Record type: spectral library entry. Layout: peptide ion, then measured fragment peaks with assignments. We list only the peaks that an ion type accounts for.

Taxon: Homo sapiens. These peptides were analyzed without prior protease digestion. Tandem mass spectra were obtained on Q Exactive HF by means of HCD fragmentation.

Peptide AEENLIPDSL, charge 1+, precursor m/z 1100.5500
[86.097,83] [immonium L/I]  [201.087,140] [b2]  [213.086,131] [PD internal]  [228.135,143] [NL internal]  [300.119,143] [PDS internal]  [330.129,152] [b3]  [341.219,155] [NLI internal]  [357.177,245] [ENL internal]  [413.204,218] [y4-H2O]  [431.214,682] [y4]
[444.173,160] [b4]  [529.264,245] [a5]  [540.231,249] [b5-NH3]  [544.296,146] [y5]  [557.257,999] [b5]  [653.315,126] [b6-NH3]
P(correct): 99%

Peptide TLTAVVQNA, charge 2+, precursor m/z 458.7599
[72.081,775] [immonium V]  [74.061,97] [a1]  [84.045,177] [immonium Q-NH3]  [86.097,999] [immonium L/I]  [87.056,200] [immonium N]  [90.056,55] [y1]  [101.072,264] [immonium Q]  [186.087,44] [y2-H2O]  [187.072,281] [y2-NH3]  [187.144,947] [a2]
[204.098,212] [y2]  [215.139,292] [b2]  [270.181,51] [AVV internal]  [272.161,223] [TAV internal]  [298.177,87] [b3-H2O]  [314.147,110] [y3-H2O]  [315.130,75] [y3-NH3]  [316.186,61] [b3]  [369.214,301] [b4-H2O]  [371.229,67] [TAVV internal]
[387.223,106] [b4]  [468.281,227] [b5-H2O]  [486.293,142] [b5]  [567.351,100] [b6-H2O]
P(correct): 99%

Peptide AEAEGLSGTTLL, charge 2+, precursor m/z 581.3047
[84.045,47] [immonium E-H2O]  [86.097,999] [immonium L/I]  [102.056,83] [immonium E]  [132.102,395] [y1]  [159.076,20] [GT internal]  [173.092,276] [a2]  [187.072,34] [EG internal]  [187.144,115] [TL-CO internal]  [197.129,34] [TL-H2O internal]  [201.087,545] [b2]
[215.140,83] [TL internal]  [245.186,196] [y2]  [258.109,76] [AEG internal]  [272.124,130] [b3]  [300.156,22] [EGL internal]  [312.119,30] [EAE-H2O internal]  [330.131,23] [EAE internal]  [346.234,21] [y3]  [347.157,21] [SGTT internal]  [371.193,49] [AEGL internal]
[401.167,56] [b4]  [458.189,36] [b5]  [543.279,40] [a6]  [553.262,53] [b6-H2O]  [571.274,131] [b6]  [591.337,28] [y6]  [640.294,29] [b7-H2O]  [658.300,36] [b7]  [697.318,32] [b8-H2O]  [715.326,39] [b8]
[798.363,62] [b9-H2O]  [899.409,124] [b10-H2O]  [917.425,28] [b10]
P(correct): 99%